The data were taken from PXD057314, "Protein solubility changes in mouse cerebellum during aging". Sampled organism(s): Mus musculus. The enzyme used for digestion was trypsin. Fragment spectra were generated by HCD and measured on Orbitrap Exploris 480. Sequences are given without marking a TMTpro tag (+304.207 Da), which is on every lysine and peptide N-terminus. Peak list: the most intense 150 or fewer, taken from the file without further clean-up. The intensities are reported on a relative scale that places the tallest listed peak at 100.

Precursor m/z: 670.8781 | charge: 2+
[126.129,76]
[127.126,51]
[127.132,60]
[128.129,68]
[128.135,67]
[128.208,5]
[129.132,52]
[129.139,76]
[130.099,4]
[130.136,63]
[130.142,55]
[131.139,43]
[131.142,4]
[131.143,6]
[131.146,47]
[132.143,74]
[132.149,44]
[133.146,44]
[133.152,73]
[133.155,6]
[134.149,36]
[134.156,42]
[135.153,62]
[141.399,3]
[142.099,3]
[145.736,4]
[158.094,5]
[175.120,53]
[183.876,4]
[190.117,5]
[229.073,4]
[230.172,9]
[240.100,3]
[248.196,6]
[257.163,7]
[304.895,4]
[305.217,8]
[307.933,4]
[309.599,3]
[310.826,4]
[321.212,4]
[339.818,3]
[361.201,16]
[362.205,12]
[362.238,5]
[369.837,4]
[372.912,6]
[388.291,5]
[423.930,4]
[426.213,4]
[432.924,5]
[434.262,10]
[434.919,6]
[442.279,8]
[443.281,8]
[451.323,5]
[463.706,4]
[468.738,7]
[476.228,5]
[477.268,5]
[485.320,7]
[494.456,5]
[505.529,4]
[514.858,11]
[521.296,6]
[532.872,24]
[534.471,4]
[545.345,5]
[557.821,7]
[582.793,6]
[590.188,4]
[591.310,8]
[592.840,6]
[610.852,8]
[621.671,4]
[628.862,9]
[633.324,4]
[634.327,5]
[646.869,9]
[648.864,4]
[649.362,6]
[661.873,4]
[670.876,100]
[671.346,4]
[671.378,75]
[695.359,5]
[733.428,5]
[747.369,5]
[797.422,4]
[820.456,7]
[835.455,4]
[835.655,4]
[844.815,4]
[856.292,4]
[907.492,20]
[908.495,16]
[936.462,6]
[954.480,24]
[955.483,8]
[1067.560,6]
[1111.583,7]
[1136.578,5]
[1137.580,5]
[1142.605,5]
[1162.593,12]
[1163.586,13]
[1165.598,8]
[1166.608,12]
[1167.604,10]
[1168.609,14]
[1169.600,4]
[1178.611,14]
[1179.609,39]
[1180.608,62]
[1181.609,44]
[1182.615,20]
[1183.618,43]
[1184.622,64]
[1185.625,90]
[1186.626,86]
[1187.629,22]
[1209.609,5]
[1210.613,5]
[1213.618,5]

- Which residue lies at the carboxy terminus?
  Arginine, written R.

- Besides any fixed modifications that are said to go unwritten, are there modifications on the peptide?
  Negative.

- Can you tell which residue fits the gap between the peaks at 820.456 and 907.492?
  With a residue mass of 87.032, serine (S) matches the gap of 87.036.

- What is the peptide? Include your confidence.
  {"ESSSTTGLVR": "99%"}

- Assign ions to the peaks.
  reporter = 126.129; reporter = 127.126; reporter = 127.132; reporter = 128.129; reporter = 128.135; reporter = 129.132; reporter = 129.139; reporter = 130.136; reporter = 130.142; reporter = 131.139; reporter = 131.142; reporter = 131.143; reporter = 131.146; reporter = 132.143; reporter = 132.149; reporter = 133.146; reporter = 133.152; reporter = 133.155; reporter = 134.149; reporter = 134.156; reporter = 135.153; y1-NH3 = 158.094; y1 = 175.120; y2-NH3 = 257.163; whole tag = 305.217; b1 = 434.262; b2 = 521.296; y5 = 545.345; prec-H2O(2+) = 661.873; prec(2+) = 670.876; prec(2+) isotope = 671.378; b4 = 695.359; y7 = 733.428; y8 = 820.456; y9 = 907.492; y9 isotope = 908.495; b7-H2O = 936.462; b7 = 954.480; b7 isotope = 955.483; b8 = 1067.560

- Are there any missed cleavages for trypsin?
  The peptide contains none.

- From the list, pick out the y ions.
  y1, y5, y7, y8 and y9.